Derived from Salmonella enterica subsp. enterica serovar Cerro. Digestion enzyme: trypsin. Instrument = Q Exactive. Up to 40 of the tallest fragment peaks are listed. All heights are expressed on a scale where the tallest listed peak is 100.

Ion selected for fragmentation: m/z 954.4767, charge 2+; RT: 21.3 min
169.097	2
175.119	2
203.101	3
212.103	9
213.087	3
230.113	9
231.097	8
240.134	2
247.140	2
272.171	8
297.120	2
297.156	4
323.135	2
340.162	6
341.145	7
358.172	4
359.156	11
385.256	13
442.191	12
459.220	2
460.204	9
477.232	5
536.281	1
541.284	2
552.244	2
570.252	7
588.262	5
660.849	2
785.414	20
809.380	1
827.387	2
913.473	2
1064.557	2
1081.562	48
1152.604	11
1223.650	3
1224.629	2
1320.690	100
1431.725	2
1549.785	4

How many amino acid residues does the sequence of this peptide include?
Its length is 18 residues.

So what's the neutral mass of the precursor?
1906.939 Da, obtained as 2 × (m/z − 1.00728).

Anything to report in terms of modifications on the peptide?
No, none to report.

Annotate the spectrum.
- 175.12: y1+
- 272.17: y2+
- 385.26: y3+
- 785.41: y7+
- 913.47: y8+
- 1081.56: y10+
- 541.28: y10++
- 1152.60: y11+
- 1320.69: y13+
- 660.85: y13++
- 1549.79: y15+
- 231.10: b2+
- 359.16: b3+
- 460.20: b4+
- 588.26: b5+
- 827.39: b8+
- 1431.73: y14-NH3+
- 213.09: b2-H2O+
- 341.15: b3-H2O+
- 442.19: b4-H2O+
- 570.25: b5-H2O+
- 809.38: b8-H2O+
- 203.10: a2+
- 169.10: internal PA
- 212.10: internal QT-H2O
- 230.11: internal QT
- 240.13: internal PAA
- 297.16: internal QPA
- 340.16: internal QTQ-H2O
- 358.17: internal QTQ
- 536.28: internal PAAPAQ

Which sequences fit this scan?
TEQTQPAAPAQPTSDIPR 99%

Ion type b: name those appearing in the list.
b2, b3, b4, b5 and b8.

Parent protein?
Protein-export membrane protein SecG (secG, A0A3Y7HCN7), residues 93 to 110 (not unique: other genes encoding it, 1).

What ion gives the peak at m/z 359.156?
The peak at m/z 359.156 is the ion b3+, which here means the first 3 residues (TEQ), charge 1+.